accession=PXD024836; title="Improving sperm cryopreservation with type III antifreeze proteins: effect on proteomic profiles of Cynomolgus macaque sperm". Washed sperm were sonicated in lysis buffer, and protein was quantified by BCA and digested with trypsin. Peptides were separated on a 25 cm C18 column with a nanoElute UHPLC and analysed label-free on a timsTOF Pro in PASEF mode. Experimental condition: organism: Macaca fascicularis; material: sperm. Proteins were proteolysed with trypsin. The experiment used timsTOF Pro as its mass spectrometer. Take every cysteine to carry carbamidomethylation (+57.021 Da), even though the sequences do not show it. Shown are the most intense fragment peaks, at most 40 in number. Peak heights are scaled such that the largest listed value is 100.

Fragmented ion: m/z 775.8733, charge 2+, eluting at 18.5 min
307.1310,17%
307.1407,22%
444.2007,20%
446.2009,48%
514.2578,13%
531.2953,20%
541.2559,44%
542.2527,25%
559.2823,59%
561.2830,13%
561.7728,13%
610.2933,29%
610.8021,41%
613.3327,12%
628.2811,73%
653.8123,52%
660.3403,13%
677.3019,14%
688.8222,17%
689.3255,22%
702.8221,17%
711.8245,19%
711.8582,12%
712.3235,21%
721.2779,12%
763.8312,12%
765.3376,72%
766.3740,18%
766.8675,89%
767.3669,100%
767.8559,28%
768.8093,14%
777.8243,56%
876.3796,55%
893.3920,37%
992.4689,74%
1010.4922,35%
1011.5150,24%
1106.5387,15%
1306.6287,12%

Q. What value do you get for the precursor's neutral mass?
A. (m/z − 1.00728) × 2 = 1549.732 Da.

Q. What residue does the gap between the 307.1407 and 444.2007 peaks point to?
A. The residue matching the gap of 137.0600 is histidine (H), residue mass 137.0589.

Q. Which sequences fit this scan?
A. MISNIVQHSPHCK
Confidence: almost certain, 99%

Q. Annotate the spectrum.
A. y(2) at 307.1407, y(3) at 444.2007, y(4) at 541.2559, y(5) at 628.2811, y(6) at 765.3376, y(7) at 893.3920, y(8) at 992.4689, y(10)^2 at 610.2933, y(11) at 1306.6287, y(11)^2 at 653.8123, b(4) at 446.2009, b(5) at 559.2823, b(9) at 1010.4922, b(12)^2 at 702.8221, y(7)-NH3 at 876.3796, b(5)-NH3 at 542.2527, precursor-H2O^2 at 766.8675, precursor-NH3^2 at 767.3669

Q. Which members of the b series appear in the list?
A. b4, b5, b9 and b12.